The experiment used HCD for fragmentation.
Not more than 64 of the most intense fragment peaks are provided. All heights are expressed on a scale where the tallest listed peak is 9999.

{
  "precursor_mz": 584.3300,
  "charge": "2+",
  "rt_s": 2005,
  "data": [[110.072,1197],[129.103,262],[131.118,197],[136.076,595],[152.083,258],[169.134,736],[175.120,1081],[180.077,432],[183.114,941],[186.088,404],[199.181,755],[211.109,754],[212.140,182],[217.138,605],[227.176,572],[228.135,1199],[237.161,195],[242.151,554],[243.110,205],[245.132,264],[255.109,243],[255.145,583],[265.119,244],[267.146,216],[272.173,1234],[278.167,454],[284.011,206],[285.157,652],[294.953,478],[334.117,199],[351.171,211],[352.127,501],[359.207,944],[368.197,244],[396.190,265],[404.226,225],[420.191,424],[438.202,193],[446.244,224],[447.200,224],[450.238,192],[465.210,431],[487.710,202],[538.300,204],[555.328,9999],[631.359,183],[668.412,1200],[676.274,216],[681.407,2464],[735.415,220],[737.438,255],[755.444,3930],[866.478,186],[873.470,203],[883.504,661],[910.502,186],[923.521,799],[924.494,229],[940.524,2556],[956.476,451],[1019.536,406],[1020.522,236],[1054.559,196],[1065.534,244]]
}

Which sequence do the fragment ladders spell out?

The neutral mass of the precursor (m/z 584.3300, 2+) is 1166.645 Da.

y series (read from the C-terminus; start 19.018, water plus a proton):
y1 175.120: +156.102 = R
y2 272.173: +97.053 = P
y3 359.207: +87.034 = S
y5 555.328: +196.121 = possibly P + V (order not shown)
y6 668.412: +113.084 = L/I
y7 755.444: +87.032 = S
y8 883.504: +128.060 = Q
y9 940.524: +57.020 = G
Interval from the last y ion to the full peptide (MH+): 227.13 = possibly A + R, or L/I + N, or Q + V (order not shown)

Take a proton (1.007) as the start and read the b series from the N-terminus:
b2 228.135: +227.128 = possibly A + R, or L/I + N, or Q + V (order not shown)
b3 285.157: +57.022 = G

Together the steps give {227.128}GQSL{196.121}SPR, with each open stretch written as its mass. I and L are not distinguished.

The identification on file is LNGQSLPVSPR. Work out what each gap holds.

227.128: LN, 227.127 by calculation
196.121: PV, 196.121 by calculation
Total: 1166.641 Da calculated, 1166.645 Da from the precursor.

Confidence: 0.99
What each peak is: 555.33 -> y5 | 755.44 -> y7 | 940.52 -> y9 | 272.17 -> y2 | 668.41 -> y6 | 228.14 -> b2 | 175.12 -> y1 | 359.21 -> y3 | 211.11 -> b2-NH3 | 883.50 -> y8 | 285.16 -> b3 | 255.15 -> y2-NH3 | 278.17 -> y5^2 | 186.09 -> int(GQ) | 396.19 -> b4-NH3 | 737.44 -> y7-H2O | 267.15 -> b3-H2O | 538.30 -> y5-NH3 | 866.48 -> y8-NH3